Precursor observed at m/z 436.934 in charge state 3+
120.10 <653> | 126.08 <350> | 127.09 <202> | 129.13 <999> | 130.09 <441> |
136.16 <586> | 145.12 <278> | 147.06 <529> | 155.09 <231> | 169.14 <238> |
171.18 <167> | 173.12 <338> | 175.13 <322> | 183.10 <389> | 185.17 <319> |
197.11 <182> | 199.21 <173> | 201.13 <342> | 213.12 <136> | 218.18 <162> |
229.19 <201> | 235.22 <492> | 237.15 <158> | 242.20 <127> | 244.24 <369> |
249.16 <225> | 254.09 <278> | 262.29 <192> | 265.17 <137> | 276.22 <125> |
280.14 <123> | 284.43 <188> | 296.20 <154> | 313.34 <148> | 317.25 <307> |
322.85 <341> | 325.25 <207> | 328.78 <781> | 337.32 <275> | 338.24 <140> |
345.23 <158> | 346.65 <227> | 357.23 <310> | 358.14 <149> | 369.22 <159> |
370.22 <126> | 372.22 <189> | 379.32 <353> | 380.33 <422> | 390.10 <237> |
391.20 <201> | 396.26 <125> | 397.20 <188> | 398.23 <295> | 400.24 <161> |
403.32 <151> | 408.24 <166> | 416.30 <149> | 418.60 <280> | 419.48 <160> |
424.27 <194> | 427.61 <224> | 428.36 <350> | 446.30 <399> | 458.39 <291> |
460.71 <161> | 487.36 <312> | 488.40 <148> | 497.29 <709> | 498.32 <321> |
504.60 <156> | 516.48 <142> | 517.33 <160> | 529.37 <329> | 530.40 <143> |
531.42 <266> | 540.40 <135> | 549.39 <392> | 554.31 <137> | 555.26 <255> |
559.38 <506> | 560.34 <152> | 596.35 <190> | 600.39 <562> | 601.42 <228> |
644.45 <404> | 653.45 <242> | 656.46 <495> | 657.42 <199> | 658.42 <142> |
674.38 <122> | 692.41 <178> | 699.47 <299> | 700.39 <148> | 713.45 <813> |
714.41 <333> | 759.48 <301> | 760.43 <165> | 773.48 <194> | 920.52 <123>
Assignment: TAKPVVGPIEGLK 0.99
Theoretical neutral mass: 1307.7813 Da; Share of listed intensity explained: 32%; Bonds covered: 9 of 12; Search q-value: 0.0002; Protein's organism: Ruminiclostridium cellulolyticum; Stretches of unproven order: T1-A2, K3-P4, G11-L12
Annotation:
129.13,y(1)-H2O
145.12,a(2)
147.06,y(1)
155.09,b(2)-H2O
173.12,b(2)
242.20,y(2)-H2O
249.16,b(5)++
317.25,y(3)
328.78,y(6)++
357.23,y(7)++
398.23,b(4)
446.30,y(4)
497.29,b(5)
498.32,b(5) iso1
559.38,y(5)
560.34,y(5) iso1
596.35,b(6)
653.45,b(7)
656.46,y(6)
657.42,y(6) iso1
713.45,y(7)
714.41,y(7) iso1

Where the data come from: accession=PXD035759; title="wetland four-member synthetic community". Experimental condition: organism: Ruminiclostridium cellulolyticum + Desulfovibrio vulgaris + Methanospirillum hungatei + Methanosaeta concilii; strain: H10 + Hildenborough + JF-1 + GP6; material: cells (quad-culture cell pellet); medium: modified VM medium with 10 g/L cellulose. Protein cleavage by trypsin. The fragmentation method was HCD, and the measurements were made on LTQ Orbitrap Elite. Fragments were measured at unit resolution, so match them within 0.5 m/z.